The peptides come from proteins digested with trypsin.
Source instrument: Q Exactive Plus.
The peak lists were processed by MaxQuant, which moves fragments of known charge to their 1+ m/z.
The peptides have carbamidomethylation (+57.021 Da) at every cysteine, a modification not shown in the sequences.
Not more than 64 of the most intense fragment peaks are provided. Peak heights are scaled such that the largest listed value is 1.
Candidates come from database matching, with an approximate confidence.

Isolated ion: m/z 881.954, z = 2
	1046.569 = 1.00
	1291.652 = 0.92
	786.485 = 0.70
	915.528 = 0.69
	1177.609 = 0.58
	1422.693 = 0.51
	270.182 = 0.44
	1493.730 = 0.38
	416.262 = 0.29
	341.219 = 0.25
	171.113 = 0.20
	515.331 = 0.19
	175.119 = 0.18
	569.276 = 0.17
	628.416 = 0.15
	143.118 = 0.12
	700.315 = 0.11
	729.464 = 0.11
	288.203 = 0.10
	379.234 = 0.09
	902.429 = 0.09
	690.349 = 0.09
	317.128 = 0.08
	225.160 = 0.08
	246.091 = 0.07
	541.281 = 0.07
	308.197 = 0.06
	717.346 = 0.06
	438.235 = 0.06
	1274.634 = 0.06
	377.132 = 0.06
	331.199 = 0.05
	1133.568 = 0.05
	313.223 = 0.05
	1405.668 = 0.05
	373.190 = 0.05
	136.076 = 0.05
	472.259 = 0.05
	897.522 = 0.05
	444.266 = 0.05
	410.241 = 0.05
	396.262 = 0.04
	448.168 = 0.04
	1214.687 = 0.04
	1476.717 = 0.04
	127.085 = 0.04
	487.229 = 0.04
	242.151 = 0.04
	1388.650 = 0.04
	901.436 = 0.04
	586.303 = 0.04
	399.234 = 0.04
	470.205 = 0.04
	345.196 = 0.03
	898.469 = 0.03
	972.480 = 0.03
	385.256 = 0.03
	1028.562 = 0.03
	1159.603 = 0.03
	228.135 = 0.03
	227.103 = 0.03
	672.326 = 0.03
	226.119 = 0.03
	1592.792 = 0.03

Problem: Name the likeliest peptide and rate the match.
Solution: GLVAMNMMEGTLVQIR (high)

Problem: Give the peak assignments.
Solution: y9 at 1046.569 | y11 at 1291.652 | y7 at 786.485 | y8 at 915.528 | y10 at 1177.609 | y12 at 1422.693 | b3 at 270.182 | y13 at 1493.730 | y3 at 416.262 | b4 at 341.219 | b2 at 171.113 | y4 at 515.331 | y1 at 175.119 | b6-NH3 at 569.276 | y5 at 628.416 | a2 at 143.118 | b7-NH3 at 700.315 | y6 at 729.464 | y2 at 288.203 | AMN internal at 317.128 | MN internal at 246.091 | b7 at 717.346 | y11-NH3 at 1274.634 | MNM internal at 377.132 | a4 at 313.223 | y12-NH3 at 1405.668 | b5 at 472.259 | y8-H2O at 897.522 | a5 at 444.266 | AMNM internal at 448.168 | QI internal at 242.151 | b6 at 586.303 | y3-NH3 at 399.234 | y9-H2O at 1028.562 | y10-H2O at 1159.603 | VQ internal at 228.135 | y14 at 1592.792

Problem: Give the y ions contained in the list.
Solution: y1, y2, y3, y4, y5, y6, y7, y8, y9, y10, y11, y12, y13 and y14.

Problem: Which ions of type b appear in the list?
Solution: b2, b3, b4, b5, b6 and b7.

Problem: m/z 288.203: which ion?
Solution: The identity of the m/z 288.203 peak is y2: the last 2 residues (IR), charge 1+.

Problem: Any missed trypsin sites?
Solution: No site was missed.